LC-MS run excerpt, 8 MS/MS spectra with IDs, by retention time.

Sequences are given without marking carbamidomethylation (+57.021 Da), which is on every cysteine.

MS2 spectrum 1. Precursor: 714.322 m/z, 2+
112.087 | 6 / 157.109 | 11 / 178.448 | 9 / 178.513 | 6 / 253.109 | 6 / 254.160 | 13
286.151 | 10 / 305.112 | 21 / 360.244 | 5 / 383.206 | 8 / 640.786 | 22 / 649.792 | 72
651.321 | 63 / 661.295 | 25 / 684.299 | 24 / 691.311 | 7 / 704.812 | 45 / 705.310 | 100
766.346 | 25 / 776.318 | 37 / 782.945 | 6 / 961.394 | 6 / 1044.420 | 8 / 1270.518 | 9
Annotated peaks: 651.321 -> y5; 766.346 -> y6 +D; 1044.420 -> y8 +YD; 1270.518 -> y10 +PE; 254.160 -> b2 +RP; 383.206 -> b3 +E; 661.295 -> b5 +YD; 776.318 -> b6 +D; 961.394 -> b8 +GQ; 640.786 -> b10^2 +YR; 286.151 -> y2-NH3; 704.812 -> precursor-H2O^2; 705.310 -> precursor-NH3^2; 112.087 -> immonium R-NH3
ID: RPEYDDGQYRQ selected as M+1
Confidence: very strong
Theoretical neutral mass: 1425.6273 Da

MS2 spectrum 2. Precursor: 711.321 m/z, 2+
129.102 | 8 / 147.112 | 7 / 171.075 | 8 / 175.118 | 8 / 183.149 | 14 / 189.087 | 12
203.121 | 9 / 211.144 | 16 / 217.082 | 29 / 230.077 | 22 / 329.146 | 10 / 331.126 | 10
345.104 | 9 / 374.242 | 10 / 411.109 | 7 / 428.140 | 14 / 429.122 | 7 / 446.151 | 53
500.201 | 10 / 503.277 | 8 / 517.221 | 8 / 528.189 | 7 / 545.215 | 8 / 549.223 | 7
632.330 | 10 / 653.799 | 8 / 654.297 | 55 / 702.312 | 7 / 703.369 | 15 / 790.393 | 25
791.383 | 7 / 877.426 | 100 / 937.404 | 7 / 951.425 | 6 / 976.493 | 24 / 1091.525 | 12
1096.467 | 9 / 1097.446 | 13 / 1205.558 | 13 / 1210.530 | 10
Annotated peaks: 147.112 -> y1 +K; 374.242 -> y3 +NL; 503.277 -> y4 +E; 632.330 -> y5 +E; 703.369 -> y6 +A; 790.393 -> y7 +S; 877.426 -> y8 +S; 976.493 -> y9 +V; 1091.525 -> y10 +D; 1205.558 -> y11 +N; 217.082 -> b2 +TD; 331.126 -> b3 +N; 446.151 -> b4 +D; 545.215 -> b5 +V; 129.102 -> y1-H2O; 428.140 -> b4-H2O; 429.122 -> b4-NH3; 528.189 -> b5-NH3; 189.087 -> a2; 517.221 -> a5; 702.312 -> precursor-H2O^2; 230.077 -> internal DN; 329.146 -> internal NDV; 345.104 -> internal DND
ID: TDNDVSSAEENLK
Confidence: very strong
Theoretical neutral mass: 1420.6318 Da

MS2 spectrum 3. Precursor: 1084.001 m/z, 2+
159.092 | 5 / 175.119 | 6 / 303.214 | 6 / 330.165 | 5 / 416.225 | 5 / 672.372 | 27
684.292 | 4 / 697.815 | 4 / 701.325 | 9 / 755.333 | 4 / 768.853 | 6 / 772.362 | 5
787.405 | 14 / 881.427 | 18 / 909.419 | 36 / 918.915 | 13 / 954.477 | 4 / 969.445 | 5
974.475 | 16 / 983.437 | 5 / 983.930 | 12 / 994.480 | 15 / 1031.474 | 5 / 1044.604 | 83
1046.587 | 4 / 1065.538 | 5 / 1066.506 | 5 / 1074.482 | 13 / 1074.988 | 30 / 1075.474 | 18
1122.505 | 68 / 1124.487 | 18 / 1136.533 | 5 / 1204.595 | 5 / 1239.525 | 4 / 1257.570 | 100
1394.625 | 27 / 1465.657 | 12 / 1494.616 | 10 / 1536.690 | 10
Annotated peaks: 175.119 -> y1 +R; 416.225 -> y4 +GSP; 672.372 -> y7 +AGK; 787.405 -> y8 +D; 1031.474 -> y10 +ED; 1257.570 -> y12 +PE; 1394.625 -> y13 +H; 697.815 -> y13^2; 1465.657 -> y14 +A; 1536.690 -> y15 +A; 768.853 -> y15^2; 918.915 -> y17^2 +WN; 983.437 -> y18^2 +E; 330.165 -> b3 +SLE; 701.325 -> b6 +WNA; 772.362 -> b7 +A; 909.419 -> b8 +H; 1494.616 -> b13; 684.292 -> b6-NH3; 755.333 -> b7-NH3; 881.427 -> a8; 1074.482 -> precursor-H2O^2; 1074.988 -> precursor-NH3^2; 159.092 -> immonium W; 983.930 -> y18^2 iso1
ID: SLEWNAAHPEEDDAGKGSPR selected as M+1
Confidence: very strong
Theoretical neutral mass: 2164.9774 Da

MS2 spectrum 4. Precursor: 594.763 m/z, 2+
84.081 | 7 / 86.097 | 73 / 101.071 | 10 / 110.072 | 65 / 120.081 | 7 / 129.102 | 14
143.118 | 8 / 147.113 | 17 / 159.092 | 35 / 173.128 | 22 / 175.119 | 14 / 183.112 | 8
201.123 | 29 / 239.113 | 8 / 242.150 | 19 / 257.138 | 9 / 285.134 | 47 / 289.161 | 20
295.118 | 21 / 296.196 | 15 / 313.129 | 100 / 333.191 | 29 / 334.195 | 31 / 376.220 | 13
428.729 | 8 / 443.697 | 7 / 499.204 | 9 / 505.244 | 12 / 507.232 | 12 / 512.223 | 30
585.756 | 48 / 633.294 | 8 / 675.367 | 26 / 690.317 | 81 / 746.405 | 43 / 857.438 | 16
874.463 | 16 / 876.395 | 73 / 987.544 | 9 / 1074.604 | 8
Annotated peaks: 175.119 -> y1 +R; 289.161 -> y2 +N; 633.294 -> y5 +QSE; 690.317 -> y6 +G; 876.395 -> y7 +W; 507.232 -> y8^2 +H; 313.129 -> b2 +(+27.99)-FH; 499.204 -> b3 +W; 295.118 -> b2-H2O; 285.134 -> a2; 585.756 -> precursor-H2O^2; 101.071 -> immonium Q; 110.072 -> immonium H; 120.081 -> immonium F; 159.092 -> immonium W
ID: (+27.99)-FHWGQSENR
Confidence: strong
Theoretical neutral mass: 1187.5108 Da

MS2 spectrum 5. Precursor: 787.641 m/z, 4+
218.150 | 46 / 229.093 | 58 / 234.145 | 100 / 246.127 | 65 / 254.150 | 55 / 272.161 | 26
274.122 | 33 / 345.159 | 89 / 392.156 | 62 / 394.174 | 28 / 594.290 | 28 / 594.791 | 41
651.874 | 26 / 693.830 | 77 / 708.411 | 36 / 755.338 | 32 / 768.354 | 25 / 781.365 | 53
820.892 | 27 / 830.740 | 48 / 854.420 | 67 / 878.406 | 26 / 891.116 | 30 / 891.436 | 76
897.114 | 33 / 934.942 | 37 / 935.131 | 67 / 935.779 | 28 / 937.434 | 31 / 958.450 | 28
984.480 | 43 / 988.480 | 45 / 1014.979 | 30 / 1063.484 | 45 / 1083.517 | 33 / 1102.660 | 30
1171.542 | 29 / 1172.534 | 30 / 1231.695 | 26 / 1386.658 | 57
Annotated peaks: 1386.658 -> y13; 693.830 -> y13^2; 958.450 -> y18^2; 1014.979 -> y19^2 +L; 1083.517 -> y20^2 +H; 830.740 -> y24^3; 854.420 -> y25^3 +A; 897.114 -> y26^3 +Q; 345.159 -> b3 +ALC; 254.150 -> internal LTG-H2O; 272.161 -> internal LTG
ID: ALCIQAGPGIHLTGYAHPSGGLNNNCQLGR selected as M+1
Confidence: strong
Theoretical neutral mass: 3145.5298 Da

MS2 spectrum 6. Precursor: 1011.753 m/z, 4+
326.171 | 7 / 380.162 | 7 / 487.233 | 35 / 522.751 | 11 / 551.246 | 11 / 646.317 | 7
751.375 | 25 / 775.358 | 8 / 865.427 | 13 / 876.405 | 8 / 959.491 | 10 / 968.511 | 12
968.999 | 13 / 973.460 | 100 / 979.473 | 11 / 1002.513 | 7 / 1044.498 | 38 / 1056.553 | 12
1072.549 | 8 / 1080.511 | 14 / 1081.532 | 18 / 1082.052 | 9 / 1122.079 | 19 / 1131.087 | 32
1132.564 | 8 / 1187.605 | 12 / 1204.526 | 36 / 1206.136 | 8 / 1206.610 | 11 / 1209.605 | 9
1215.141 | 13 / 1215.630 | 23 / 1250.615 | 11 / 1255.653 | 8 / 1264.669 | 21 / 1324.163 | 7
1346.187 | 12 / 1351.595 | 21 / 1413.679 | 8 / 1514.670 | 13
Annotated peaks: 646.317 -> y5; 775.358 -> y6 +E; 876.405 -> y7 +T; 973.460 -> y8 +P; 487.233 -> y8^2; 1044.498 -> y9 +A; 522.751 -> y9^2; 1204.526 -> y10 +C; 1351.595 -> y11 +F; 1514.670 -> y12 +Y; 1002.513 -> b9; 968.511 -> b17^2; 1081.532 -> b19^2 +PE; 1131.087 -> b20^2 +V; 1215.141 -> b22^2 +PA; 1264.669 -> b23^2 +V; 1346.187 -> b24^2 +Y; 959.491 -> b17-H2O^2; 1072.549 -> b19-H2O^2; 1122.079 -> b20-H2O^2; 1206.136 -> b22-H2O^2; 1206.610 -> b22-NH3^2; 1255.653 -> b23-H2O^2; 326.171 -> internal DPI
ID: EQGVTLFVQLHSDRDPIPEVPAVYFCAPTEENLDR selected as M+2
Confidence: strong
Theoretical neutral mass: 4040.9578 Da

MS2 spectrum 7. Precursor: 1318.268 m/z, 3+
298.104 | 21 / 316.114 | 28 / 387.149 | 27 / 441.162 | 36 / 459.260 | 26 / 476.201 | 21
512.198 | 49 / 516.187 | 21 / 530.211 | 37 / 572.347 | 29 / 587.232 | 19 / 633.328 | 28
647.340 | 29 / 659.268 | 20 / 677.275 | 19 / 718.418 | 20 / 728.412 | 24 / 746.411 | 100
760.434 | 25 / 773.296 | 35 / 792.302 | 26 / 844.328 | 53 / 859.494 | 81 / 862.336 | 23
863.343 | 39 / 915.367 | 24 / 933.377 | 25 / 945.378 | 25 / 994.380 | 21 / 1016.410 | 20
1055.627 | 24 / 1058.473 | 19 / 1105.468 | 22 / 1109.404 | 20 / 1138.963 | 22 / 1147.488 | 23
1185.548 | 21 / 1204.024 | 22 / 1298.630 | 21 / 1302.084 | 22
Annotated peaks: 476.201 -> y5; 862.336 -> y8 +QEE; 933.377 -> y9 +A; 1105.468 -> y11 +TA; 530.211 -> b5; 677.275 -> b6 +F; 792.302 -> b7 +D; 863.343 -> b8 +A; 994.380 -> b9 +M; 1109.404 -> b10 +D; 1147.488 -> b21^2; 1204.024 -> b22^2 +L; 587.232 -> y6-H2O; 844.328 -> y8-H2O; 915.367 -> y9-H2O; 441.162 -> b4-H2O; 512.198 -> b5-H2O; 659.268 -> b6-H2O; 1138.963 -> b21-NH3^2; 1302.084 -> b24-H2O^2; 298.104 -> internal EEG-H2O; 316.114 -> internal EEG; 387.149 -> internal QEE
ID: EVDDAFDAMDIDDNNRIDTGALITLLTAAQEEEGEAA selected as M+1
Confidence: strong
Theoretical neutral mass: 3950.7851 Da

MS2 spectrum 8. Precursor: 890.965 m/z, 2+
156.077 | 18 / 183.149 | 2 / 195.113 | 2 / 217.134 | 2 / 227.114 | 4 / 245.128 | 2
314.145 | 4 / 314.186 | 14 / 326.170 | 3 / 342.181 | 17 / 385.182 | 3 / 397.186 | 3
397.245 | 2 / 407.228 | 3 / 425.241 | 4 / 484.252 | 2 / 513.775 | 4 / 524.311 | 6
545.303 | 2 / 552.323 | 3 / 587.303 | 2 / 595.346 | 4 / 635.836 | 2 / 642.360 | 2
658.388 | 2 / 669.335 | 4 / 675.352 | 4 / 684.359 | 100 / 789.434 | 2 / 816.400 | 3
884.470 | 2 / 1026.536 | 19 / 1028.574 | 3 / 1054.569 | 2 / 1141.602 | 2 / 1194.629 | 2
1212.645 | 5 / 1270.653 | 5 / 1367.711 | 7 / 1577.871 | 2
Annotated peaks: 156.077 -> y1 +H; 227.114 -> y2 +A; 314.145 -> y3 +S; 385.182 -> y4 +A; 484.252 -> y5 +V; 669.335 -> y7 +GQ; 816.400 -> y8 +F; 1026.536 -> y10 +PL; 513.775 -> y10^2; 587.303 -> y11^2 +F; 1270.653 -> y12 +P; 635.836 -> y12^2; 1367.711 -> y13 +P; 684.359 -> y13^2; 675.352 -> y13-H2O^2; 397.186 -> b3-NH3; 195.113 -> internal PP; 217.134 -> internal PF-CO; 245.128 -> internal PF; 342.181 -> internal PPF; 642.360 -> internal PLFGQV
ID: QWVPPFPLFGQVASAH
Confidence: very strong
Theoretical neutral mass: 1779.9097 Da

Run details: The sample is from Psylliodes chrysocephalus. Sample conditions: material: whole body, adult females (pool of 4). The digest was prepared with trypsin. Acquisition details: instrument Q Exactive, fragmentation HCD.